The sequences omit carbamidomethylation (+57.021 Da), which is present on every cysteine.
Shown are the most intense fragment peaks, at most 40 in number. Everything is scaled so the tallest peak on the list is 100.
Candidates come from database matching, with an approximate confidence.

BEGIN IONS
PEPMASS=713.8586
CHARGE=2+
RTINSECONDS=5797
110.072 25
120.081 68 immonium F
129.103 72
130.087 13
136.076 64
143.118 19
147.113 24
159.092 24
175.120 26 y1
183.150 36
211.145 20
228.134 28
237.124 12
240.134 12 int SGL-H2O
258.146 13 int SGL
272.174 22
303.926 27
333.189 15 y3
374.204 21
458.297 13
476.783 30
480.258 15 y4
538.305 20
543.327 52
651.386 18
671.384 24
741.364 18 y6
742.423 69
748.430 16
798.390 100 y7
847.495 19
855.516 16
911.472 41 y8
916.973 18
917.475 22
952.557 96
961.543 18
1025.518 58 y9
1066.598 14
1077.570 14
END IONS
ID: GSSGLNLGNFFASR 0.99
Mods: none | Elemental formula: C62H95N19O20 | Theoretical neutral mass: 1425.7001 Da | Error: +1.8 ppm | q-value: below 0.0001
Likely also present: TYKELLVNLNPIAQPLASR (3+, m/z 714.08): 543.327 (y5) | 671.384 (y6) | 742.423 (y7) | 748.430 (b6) | 847.495 (b7) | 952.557 (y9) | 961.543 (b8) | 1066.598 (y10)

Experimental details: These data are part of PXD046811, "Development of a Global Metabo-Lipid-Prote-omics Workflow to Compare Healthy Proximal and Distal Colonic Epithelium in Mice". Sample species: Mus musculus. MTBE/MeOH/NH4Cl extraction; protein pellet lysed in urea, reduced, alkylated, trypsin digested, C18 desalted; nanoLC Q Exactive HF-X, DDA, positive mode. Conditions of this sample: genotype: wild type; health: healthy. Digestion of the proteins employed trypsin. Data were collected with HCD fragmentation on Q Exactive HF-X.